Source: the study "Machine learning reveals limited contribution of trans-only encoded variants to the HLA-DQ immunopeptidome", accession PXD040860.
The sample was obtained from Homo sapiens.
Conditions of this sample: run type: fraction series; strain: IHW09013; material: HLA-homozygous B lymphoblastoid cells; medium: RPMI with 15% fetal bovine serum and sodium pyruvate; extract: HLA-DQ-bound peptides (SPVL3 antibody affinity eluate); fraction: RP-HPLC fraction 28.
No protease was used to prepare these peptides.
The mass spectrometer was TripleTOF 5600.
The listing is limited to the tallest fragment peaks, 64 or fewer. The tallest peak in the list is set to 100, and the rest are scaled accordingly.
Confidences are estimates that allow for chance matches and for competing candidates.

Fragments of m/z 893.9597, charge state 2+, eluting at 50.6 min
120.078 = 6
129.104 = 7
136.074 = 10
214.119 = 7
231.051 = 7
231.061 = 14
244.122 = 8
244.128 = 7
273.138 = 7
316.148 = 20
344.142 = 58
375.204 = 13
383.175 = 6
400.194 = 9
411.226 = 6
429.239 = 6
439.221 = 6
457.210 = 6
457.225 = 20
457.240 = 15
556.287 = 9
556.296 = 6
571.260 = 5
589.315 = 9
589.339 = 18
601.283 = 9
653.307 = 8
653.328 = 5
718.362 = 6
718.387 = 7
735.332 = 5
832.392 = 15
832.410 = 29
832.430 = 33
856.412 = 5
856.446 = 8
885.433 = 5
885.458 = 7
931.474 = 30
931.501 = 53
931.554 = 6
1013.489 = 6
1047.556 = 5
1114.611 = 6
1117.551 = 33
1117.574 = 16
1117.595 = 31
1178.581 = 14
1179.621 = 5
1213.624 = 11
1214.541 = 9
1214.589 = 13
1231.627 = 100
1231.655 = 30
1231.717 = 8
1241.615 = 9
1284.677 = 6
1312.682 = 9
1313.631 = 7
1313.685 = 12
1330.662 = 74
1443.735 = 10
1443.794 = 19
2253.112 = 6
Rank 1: DDIIVNWVNETLREA (0.99)
Modifications: none; Error: +8.5 ppm; Matched intensity: 55%; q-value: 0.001; Organism: Homo sapiens; Precursor neutral mass: 1785.905 Da; Order not shown by the fragments: T11-L12, R13-A15
Fragment matches:
214.119 → internal VN
231.061 → b2
316.148 → a3
344.142 → b3
375.204 → y3
400.194 → internal VNW
439.221 → b4-H2O
457.225 → b4
457.240 → y8-H2O^2+
556.296 → b5
589.339 → y5
653.307 → b6-NH3
718.362 → y6
832.410 → y7
856.412 → b7
885.433 → prec-NH3^2+
931.474 → y8
1117.574 → y9
1213.624 → y10-H2O
1214.589 → y10-NH3
1231.627 → y10
1312.682 → y11-H2O
1313.631 → y11-NH3
1313.685 → y11-H2O iso1
1330.662 → y11
1443.735 → y12